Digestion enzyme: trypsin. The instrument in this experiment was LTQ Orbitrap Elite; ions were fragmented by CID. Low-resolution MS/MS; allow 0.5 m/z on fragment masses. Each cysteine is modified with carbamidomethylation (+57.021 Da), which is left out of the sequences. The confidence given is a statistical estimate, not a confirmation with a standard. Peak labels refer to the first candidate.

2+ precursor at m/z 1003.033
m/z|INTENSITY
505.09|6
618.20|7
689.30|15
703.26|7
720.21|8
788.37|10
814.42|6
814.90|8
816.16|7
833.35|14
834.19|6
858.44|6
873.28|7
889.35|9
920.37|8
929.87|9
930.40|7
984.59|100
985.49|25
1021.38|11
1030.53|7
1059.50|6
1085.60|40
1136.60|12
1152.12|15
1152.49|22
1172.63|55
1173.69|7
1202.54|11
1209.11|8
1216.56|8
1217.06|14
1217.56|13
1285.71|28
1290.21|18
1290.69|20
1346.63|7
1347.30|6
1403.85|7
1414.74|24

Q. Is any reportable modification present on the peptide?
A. No modification to report.

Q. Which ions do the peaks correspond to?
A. y5 (505.09), y6 (618.20), y7 (689.30), b6-NH3 (703.26), b6 (720.21), y8 (788.37), b7 (833.35), b7 M+1 (834.19), b8 (920.37), y10 (984.59), y10 M+1 (985.49), b9 (1021.38), y11 (1085.60), y12 (1172.63), y12 M+1 (1173.69), b11 (1217.56), y13 (1285.71), y14 (1414.74)

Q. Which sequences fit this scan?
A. YLDAQELSTPVVALASATR (prob. 99%)

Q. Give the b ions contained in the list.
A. b6, b7, b8, b9 and b11.

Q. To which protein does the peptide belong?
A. Sodium:phosphate symporter (A4A59_31050, A0A154IAQ6, Rhizobium leguminosarum), residues 319 to 337; the same sequence is also encoded elsewhere (other genes: 14).

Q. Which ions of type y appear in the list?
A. y5, y6, y7, y8, y10, y11, y12, y13 and y14.